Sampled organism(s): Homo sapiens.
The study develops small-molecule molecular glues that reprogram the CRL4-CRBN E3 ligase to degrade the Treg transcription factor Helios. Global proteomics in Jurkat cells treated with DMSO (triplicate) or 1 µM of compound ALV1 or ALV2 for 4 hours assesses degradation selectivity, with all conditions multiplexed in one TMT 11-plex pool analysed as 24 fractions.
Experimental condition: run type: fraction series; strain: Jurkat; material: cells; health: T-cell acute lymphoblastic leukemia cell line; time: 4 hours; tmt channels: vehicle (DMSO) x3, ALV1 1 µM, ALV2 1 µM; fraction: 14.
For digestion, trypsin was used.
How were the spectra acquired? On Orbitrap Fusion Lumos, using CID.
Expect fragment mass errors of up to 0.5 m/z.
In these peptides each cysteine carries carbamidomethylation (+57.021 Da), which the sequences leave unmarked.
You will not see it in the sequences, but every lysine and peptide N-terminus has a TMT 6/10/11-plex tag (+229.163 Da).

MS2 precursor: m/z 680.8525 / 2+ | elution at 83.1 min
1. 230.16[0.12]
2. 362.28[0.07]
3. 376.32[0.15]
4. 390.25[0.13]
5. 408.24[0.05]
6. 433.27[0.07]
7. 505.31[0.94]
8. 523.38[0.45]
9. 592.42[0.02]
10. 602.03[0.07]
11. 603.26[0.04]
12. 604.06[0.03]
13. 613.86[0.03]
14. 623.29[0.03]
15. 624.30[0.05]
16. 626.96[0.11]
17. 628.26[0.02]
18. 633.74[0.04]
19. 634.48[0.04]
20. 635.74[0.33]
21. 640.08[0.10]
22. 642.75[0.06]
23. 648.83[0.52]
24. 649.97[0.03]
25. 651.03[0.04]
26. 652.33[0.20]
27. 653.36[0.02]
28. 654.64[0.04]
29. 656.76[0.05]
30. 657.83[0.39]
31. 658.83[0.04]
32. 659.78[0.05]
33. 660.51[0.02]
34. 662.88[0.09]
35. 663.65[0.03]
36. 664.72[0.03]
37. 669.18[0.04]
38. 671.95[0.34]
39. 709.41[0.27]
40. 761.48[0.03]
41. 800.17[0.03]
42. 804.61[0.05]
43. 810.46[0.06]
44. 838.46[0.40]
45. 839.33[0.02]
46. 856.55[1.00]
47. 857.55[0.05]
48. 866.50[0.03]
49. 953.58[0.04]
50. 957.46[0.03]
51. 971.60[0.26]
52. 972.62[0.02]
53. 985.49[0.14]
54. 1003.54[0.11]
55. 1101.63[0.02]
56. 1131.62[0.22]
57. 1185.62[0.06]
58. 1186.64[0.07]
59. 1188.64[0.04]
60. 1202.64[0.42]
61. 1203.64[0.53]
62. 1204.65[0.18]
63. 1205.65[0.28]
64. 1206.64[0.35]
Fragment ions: 362.28 = a1; 376.32 = y1; 390.25 = b1; 505.31 = b2; 523.38 = y2; 624.30 = a3; 652.33 = b3; 653.36 = b3 M+1; 671.95 = prec-H2O(2+); 709.41 = y4 or b4; 810.46 = a5; 838.46 = b5; 839.33 = b5 M+1; 856.55 = y5; 857.55 = y5 M+1; 953.58 = y6-H2O; 957.46 = a6; 971.60 = y6; 972.62 = y6 M+1; 985.49 = b6
Likeliest peptide: CDFGEFK, 99%
Molecular formula: C56[13C]8H95N11[15N]2O17S; Calculated mass: 1359.6899 Da; Error: +0.4 ppm; Share of listed intensity explained: 48%; Bond coverage: 5 of 6; Source protein: Diacylglycerol kinase epsilon (DGKE, P52429); Neutral mass: 1359.690 Da